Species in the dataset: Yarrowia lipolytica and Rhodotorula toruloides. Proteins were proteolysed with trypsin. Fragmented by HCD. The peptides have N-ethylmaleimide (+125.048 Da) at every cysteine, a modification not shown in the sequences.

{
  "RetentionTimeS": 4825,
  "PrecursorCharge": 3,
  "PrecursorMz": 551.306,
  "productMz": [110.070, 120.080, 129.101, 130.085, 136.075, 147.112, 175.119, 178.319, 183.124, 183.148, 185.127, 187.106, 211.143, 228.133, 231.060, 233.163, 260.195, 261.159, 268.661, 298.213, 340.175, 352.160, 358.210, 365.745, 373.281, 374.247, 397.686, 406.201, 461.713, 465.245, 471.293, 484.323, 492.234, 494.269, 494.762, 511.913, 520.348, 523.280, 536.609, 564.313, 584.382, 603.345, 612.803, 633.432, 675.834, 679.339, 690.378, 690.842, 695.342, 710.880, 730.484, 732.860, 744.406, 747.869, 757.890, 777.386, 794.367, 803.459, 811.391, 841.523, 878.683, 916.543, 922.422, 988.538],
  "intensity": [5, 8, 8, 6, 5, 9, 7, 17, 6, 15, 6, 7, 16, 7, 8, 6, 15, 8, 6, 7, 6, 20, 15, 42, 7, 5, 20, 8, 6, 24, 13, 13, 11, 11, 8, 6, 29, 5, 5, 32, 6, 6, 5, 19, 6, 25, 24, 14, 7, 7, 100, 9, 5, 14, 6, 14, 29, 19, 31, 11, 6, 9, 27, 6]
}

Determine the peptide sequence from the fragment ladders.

The neutral mass of the precursor (m/z 551.306, 3+) is 1650.896 Da.

y ladder from the C-terminus, baseline water + proton = 19.018:
y1 147.112: +128.094 = K
y2 260.195: +113.083 = L/I
y3 373.281: +113.086 = L/I
y4 520.348: +147.067 = F
y5 633.432: +113.084 = L/I
y6 730.484: +97.052 = P
From the final y ion to the whole peptide (MH+): 921.42 = a gap (residues unknown)

Starting from a proton (1.007), the b series reads from the N-terminus:
b ion 352.160: +351.153 = a gap (residues unknown)
b ion 465.245: +113.085 = L/I
b ion 564.313: +99.068 = V
b ion 679.339: +115.026 = D
b ion 794.367: +115.028 = D
b ion 922.422: +128.055 = Q

Putting the steps together: [351.153 Da]LVDDQPLFLLK. This is not a full sequence. L is written for L/I.

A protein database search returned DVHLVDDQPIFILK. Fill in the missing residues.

351.153 = DVH (calculated 351.154)
Peptide mass: 1650.898 Da (calculated).

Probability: 99%
Assignments:
110.070 immonium H
120.080 immonium F
129.101 y1-H2O
130.085 y1-NH3
147.112 y1
183.148 PI-CO internal
187.106 a2
211.143 PI internal
231.060 DD internal
233.163 IF-CO internal
260.195 y2
261.159 IF internal
340.175 b6 2+
352.160 b3
358.210 PIF internal
365.745 y6 2+
373.281 y3
397.686 b7 2+
461.713 b8 2+
465.245 b4
471.293 PIFI internal
520.348 y4
564.313 b5
584.382 PIFIL internal
633.432 y5
679.339 b6
730.484 y6
794.367 b7
841.523 y7-NH3
922.422 b8